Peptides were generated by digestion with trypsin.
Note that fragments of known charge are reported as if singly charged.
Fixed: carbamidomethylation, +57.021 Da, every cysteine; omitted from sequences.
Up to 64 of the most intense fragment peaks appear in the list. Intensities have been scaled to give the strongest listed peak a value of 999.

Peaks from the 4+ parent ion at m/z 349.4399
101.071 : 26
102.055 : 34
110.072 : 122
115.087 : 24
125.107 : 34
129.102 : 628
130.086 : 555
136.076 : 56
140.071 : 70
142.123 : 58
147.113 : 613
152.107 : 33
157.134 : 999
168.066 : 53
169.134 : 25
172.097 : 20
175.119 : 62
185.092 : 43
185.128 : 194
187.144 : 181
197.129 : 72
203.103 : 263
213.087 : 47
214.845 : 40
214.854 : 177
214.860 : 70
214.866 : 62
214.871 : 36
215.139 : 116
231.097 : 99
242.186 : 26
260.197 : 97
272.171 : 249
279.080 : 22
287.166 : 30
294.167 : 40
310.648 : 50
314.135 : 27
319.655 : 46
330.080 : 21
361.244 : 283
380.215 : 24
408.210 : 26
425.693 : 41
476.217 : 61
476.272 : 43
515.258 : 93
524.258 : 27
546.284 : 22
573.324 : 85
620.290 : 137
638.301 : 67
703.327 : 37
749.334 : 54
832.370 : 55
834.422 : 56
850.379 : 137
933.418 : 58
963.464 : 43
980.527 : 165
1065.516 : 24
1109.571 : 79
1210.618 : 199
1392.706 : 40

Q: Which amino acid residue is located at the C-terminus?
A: Lysine, written K.

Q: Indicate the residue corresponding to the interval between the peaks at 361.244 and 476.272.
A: Observed 115.028, residue mass 115.027, matched to aspartate (D).

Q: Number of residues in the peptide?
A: A total of 12 residues.

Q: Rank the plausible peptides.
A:
- ALTEHRNPDTLK | 99%

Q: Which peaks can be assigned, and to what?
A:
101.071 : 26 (unknown)
102.055 : 34 (imm. E)
110.072 : 122 (imm. H)
115.087 : 24 (unknown)
125.107 : 34 (unknown)
129.102 : 628 (y1-H2O)
130.086 : 555 (y1-NH3)
136.076 : 56 (unknown)
140.071 : 70 (unknown)
142.123 : 58 (unknown)
147.113 : 613 (y1)
152.107 : 33 (unknown)
157.134 : 999 (a2)
168.066 : 53 (unknown)
169.134 : 25 (unknown)
172.097 : 20 (unknown)
175.119 : 62 (unknown)
185.092 : 43 (int PD-CO)
185.128 : 194 (b2)
187.144 : 181 (int LT-CO)
197.129 : 72 (int LT-H2O)
203.103 : 263 (int TE-CO)
213.087 : 47 (int PD)
214.845 : 40 (unknown)
214.854 : 177 (unknown)
214.860 : 70 (unknown)
214.866 : 62 (unknown)
214.871 : 36 (unknown)
215.139 : 116 (int LT)
231.097 : 99 (int TE)
242.186 : 26 (y2-H2O)
260.197 : 97 (y2)
272.171 : 249 (unknown)
279.080 : 22 (unknown)
287.166 : 30 (y5++)
294.167 : 40 (int HR)
310.648 : 50 (unknown)
314.135 : 27 (int PDT)
319.655 : 46 (unknown)
330.080 : 21 (unknown)
361.244 : 283 (y3)
380.215 : 24 (unknown)
408.210 : 26 (int HRN)
425.693 : 41 (unknown)
476.217 : 61 (unknown)
476.272 : 43 (y4)
515.258 : 93 (unknown)
524.258 : 27 (int TEHR)
546.284 : 22 (y9-H2O++)
573.324 : 85 (y5)
620.290 : 137 (unknown)
638.301 : 67 (unknown)
703.327 : 37 (unknown)
749.334 : 54 (unknown)
832.370 : 55 (unknown)
834.422 : 56 (unknown)
850.379 : 137 (unknown)
933.418 : 58 (unknown)
963.464 : 43 (unknown)
980.527 : 165 (y8)
1065.516 : 24 (unknown)
1109.571 : 79 (y9)
1210.618 : 199 (y10)
1392.706 : 40 (unknown)